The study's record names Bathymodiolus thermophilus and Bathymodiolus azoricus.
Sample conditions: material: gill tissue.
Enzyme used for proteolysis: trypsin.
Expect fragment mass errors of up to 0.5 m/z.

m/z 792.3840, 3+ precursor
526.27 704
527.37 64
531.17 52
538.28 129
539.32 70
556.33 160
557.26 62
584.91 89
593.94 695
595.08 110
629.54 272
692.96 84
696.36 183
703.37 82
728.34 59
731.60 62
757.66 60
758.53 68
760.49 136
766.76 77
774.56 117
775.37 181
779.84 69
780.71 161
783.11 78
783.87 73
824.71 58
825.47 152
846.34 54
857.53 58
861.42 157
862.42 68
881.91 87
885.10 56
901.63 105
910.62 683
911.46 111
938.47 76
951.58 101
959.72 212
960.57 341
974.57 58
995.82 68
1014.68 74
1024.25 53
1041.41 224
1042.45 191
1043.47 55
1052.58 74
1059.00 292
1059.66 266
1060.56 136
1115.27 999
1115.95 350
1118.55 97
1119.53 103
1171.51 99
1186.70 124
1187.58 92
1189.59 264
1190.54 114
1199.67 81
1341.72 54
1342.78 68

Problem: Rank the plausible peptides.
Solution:
1. GLNTAVGDEGGFAPDLASNEEAIK (0.99)

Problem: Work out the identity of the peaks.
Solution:
  703.37 y6
  861.42 y8
  974.57 y9
  1186.70 y11
  593.94 y11^2
  629.54 y12^2
  731.60 y14^2
  824.71 y16^2
  881.91 y17^2
  910.62 y18^2
  995.82 y20^2
  556.33 b6
  728.34 b8
  857.53 b9
  1118.55 b12
  1189.59 b13
  1115.27 b23^2
  901.63 y18-18^2
  538.28 b6-18
  885.10 b19-18^2
  557.26 b6 13C
  862.42 y8 13C
  1187.58 y11 13C
  1190.54 b13 13C